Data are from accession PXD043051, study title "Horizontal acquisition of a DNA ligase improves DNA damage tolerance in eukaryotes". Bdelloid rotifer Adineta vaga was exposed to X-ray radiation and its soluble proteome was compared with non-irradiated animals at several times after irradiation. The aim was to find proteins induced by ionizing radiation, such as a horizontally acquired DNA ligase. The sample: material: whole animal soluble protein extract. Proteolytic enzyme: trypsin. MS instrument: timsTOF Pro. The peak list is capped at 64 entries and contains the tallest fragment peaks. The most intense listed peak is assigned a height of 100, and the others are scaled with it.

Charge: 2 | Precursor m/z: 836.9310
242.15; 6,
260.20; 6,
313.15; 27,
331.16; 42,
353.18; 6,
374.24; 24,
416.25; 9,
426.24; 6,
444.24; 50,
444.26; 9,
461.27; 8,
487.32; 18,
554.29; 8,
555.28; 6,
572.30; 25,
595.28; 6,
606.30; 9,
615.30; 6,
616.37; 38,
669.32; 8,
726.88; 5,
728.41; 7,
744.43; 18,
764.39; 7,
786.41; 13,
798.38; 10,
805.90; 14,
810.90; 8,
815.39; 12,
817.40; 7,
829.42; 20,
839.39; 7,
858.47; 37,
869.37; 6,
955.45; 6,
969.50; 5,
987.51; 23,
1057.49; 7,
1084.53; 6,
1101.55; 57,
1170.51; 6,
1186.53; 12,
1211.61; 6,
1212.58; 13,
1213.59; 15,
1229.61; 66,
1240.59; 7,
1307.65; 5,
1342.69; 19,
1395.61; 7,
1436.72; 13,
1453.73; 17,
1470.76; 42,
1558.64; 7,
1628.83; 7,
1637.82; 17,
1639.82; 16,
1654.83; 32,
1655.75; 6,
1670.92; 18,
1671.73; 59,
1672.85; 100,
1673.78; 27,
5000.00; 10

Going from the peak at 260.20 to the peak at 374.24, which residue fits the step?
For a gap of 114.04, the match is asparagine (N), with residue mass 114.04.

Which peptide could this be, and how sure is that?
1. TTQIQNENQELNIK: 0.99

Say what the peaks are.
y_2: 260.20
y_3: 374.24
y_4: 487.32
y_5: 616.37
y_6: 744.43
y_7: 858.47
y_8: 987.51
y_9: 1101.55
y_10: 1229.61
y_10(2+): 615.30
y_11: 1342.69
y_12: 1470.76
y_13(2+): 786.41
b_3: 331.16
b_4: 444.24
b_5: 572.30
b_7: 815.39
b_9: 1057.49
b_10: 1186.53
y_8-H2O: 969.50
y_9-NH3: 1084.53
y_10-H2O: 1211.61
y_10-NH3: 1212.58
y_10-H2O(2+): 606.30
y_12-NH3: 1453.73
y_12-H2O(2+): 726.88
b_3-H2O: 313.15
b_4-H2O: 426.24
b_5-H2O: 554.29
b_5-NH3: 555.28
b_6-NH3: 669.32
a_4: 416.25
p: 1672.85
internal QI: 242.15
y_10-NH3 M+1: 1213.59